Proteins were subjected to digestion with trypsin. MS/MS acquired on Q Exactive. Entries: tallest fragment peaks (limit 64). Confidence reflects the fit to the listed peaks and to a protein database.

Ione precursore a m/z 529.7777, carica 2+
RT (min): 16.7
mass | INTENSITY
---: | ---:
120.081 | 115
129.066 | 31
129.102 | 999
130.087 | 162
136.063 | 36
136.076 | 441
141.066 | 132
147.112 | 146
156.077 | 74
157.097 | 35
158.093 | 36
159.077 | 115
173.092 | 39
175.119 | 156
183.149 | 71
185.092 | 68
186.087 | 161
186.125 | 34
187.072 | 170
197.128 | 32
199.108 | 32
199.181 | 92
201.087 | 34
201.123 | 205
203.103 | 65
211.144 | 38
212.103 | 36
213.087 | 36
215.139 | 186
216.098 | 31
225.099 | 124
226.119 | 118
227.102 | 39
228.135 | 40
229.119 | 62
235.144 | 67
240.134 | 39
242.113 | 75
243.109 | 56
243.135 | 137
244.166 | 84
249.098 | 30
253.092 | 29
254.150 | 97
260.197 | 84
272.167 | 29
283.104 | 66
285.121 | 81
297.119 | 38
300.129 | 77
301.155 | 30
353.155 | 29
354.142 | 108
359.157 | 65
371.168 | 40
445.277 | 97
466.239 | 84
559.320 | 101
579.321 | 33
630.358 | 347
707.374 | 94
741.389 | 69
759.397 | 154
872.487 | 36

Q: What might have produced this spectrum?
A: ADLEANGQIK
Match probability: 99%

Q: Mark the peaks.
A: 129.102 y1-H2O; 130.087 y1-NH3; 147.112 y1; 159.077 a2; 187.072 b2; 243.109 internal ANG; 260.197 y2; 300.129 internal NGQ; 371.168 internal ANGQ; 445.277 y4; 559.320 y5; 630.358 y6; 741.389 y7-H2O; 759.397 y7; 872.487 y8

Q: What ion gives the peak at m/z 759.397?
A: m/z 759.397 is assigned as y7, that is, the last 7 residues (EANGQIK), charge 1+.

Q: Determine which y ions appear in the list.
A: y1, y2, y4, y5, y6, y7 and y8.

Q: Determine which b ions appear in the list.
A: b2.

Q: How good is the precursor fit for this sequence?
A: theoretical_mz=529.7775; error=+0.4 ppm.